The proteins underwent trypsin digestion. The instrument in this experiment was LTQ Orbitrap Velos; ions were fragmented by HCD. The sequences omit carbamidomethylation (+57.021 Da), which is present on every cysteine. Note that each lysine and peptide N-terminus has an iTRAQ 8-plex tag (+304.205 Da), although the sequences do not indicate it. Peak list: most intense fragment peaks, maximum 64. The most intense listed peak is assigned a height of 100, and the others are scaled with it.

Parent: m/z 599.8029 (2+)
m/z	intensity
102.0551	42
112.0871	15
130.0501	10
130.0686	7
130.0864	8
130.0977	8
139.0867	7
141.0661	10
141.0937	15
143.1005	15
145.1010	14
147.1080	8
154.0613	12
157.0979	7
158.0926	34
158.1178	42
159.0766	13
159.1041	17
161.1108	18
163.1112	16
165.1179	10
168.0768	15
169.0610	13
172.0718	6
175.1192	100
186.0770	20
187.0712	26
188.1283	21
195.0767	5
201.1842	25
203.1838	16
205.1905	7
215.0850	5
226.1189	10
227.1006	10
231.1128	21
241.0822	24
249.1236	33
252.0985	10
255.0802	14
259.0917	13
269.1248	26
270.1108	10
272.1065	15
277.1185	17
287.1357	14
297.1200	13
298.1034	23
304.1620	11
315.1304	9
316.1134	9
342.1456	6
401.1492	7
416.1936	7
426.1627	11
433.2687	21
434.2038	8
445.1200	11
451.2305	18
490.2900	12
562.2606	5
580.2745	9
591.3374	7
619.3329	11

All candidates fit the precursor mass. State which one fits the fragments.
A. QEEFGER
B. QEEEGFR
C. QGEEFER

Best fit: C

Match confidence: 0.99
Peaks accounted for: 102.0551 Imm-E, 112.0871 Imm-R-17, 158.0926 y1-17, 175.1192 y1, 287.1357 y2-17, 298.1034 internal GEE-18, 304.1620 y2, 316.1134 internal GEE, 433.2687 b1, 434.2038 y3-17, 451.2305 y3, 490.2900 b2, 562.2606 y4-18, 580.2745 y4, 591.3374 a3, 619.3329 b3